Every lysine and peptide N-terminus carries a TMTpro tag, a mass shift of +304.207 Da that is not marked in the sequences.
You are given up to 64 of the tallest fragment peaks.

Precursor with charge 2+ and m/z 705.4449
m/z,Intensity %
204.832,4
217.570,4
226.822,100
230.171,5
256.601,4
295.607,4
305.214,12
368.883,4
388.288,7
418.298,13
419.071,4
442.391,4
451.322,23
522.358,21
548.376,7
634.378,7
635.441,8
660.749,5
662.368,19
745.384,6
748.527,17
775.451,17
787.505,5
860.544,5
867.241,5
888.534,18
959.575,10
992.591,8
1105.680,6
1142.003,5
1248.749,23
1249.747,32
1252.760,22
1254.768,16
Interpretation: LEDLLAK
Assignment confidence: 98%
Theoretical neutral mass: 1408.8787 Da
Intensity explained: 39%
Bonds covered: 5 of 6
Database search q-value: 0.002
Protein's organism: Bdellovibrio bacteriovorus
Measured neutral mass: 1408.875 Da
Order not shown by the fragments: E2-D3
Peak identities: 305.21 -> tag ion | 418.30 -> b1 | 451.32 -> y1 | 522.36 -> y2 | 634.38 -> a3 | 635.44 -> y3 | 662.37 -> b3 | 748.53 -> y4 | 775.45 -> b4 | 860.54 -> a5 | 888.53 -> b5 | 959.58 -> b6 | 992.59 -> y6

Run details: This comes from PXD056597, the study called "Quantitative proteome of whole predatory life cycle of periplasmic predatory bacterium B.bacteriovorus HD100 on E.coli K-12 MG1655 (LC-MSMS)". Sample organism: Bdellovibrio bacteriovorus HD100. Recorded for this sample: strain: HD100 and K-12 MG1655; material: cell pellet; genotype: wild type; medium: Ca/HEPES buffer. The peptides come from proteins digested with trypsin. The spectra were recorded on Orbitrap Fusion Lumos.